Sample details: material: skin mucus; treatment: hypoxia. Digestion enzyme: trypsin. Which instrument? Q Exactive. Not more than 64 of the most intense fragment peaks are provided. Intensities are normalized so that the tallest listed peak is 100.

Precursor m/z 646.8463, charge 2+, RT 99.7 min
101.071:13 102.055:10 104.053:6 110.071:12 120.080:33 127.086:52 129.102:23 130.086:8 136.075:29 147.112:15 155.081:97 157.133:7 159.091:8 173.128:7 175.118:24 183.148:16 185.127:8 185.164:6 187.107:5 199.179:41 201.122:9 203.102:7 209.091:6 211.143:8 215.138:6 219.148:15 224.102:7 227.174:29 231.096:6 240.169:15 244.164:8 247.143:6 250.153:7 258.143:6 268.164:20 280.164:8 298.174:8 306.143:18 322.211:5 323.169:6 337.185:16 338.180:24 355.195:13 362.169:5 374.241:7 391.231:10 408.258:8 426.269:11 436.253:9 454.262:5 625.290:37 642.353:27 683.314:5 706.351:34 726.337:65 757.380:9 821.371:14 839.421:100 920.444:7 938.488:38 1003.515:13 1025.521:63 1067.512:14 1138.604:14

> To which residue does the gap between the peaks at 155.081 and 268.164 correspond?
With a residue mass of 113.084, leucine or isoleucine (L/I) matches the gap of 113.083.

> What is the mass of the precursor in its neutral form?
The m/z less the proton mass (1.00728), all multiplied by 2, is 1291.678 Da.

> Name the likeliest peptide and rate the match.
* GPLSVLTGTEYR (prob. 99%)

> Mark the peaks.
102.055	imm. E
127.086	a2
136.075	imm. Y
155.081	b2
173.128	internal LS-28
175.118	y1
183.148	internal PL-28
187.107	internal SV
201.122	internal LS
203.102	internal TE-28
211.143	internal PL
215.138	internal LT
231.096	internal TE
240.169	a3
250.153	b3-18
268.164	b3
280.164	internal PLS-18
298.174	internal PLS
337.185	b4-18
338.180	y2
355.195	b4
426.269	a5
436.253	b5-18
454.262	b5
625.290	y5
726.337	y6
839.421	y7
938.488	y8
1025.521	y9
1138.604	y10

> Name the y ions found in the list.
y1, y2, y5, y6, y7, y8, y9 and y10.

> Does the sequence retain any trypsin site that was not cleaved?
Zero.